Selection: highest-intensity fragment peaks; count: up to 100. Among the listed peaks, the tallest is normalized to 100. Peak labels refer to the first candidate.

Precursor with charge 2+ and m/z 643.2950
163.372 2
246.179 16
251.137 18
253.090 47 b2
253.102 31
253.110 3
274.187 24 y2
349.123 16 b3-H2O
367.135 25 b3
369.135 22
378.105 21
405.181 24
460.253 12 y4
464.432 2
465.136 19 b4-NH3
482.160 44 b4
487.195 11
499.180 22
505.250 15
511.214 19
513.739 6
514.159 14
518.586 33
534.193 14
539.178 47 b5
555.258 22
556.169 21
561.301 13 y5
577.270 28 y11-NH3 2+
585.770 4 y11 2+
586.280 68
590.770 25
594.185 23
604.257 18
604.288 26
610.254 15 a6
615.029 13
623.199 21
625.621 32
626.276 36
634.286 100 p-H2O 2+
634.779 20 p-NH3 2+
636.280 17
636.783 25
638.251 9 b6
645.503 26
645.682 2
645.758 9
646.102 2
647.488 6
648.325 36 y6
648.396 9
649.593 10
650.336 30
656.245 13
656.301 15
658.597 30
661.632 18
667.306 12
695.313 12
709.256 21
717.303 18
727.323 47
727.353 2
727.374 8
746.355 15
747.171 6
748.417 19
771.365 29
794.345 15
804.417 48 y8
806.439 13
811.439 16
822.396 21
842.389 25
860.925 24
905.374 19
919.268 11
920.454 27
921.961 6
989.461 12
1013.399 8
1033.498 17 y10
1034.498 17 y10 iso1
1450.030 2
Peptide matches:
#1 DHNDGVSTGEVR - 0.99
Mods: none
Molecular formula: C50H80N18O22
Monoisotopic mass: 1284.5695 Da
Precursor error: +4.7 ppm
Explained intensity: 32%
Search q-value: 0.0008
From protein: Late embryogenesis abundant protein At3g53040-like (LOC101494467, A0A1S2Y0W2)
Location: 74-85
Taxon: Cicer arietinum
Measured neutral mass: 1284.575 Da
Termini: one end was not made by the enzyme
Order taken from the database: G9-E10, V11-R12

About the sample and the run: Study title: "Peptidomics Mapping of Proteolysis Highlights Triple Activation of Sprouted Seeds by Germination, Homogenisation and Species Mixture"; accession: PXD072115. Spectra were acquired on timsTOF Pro.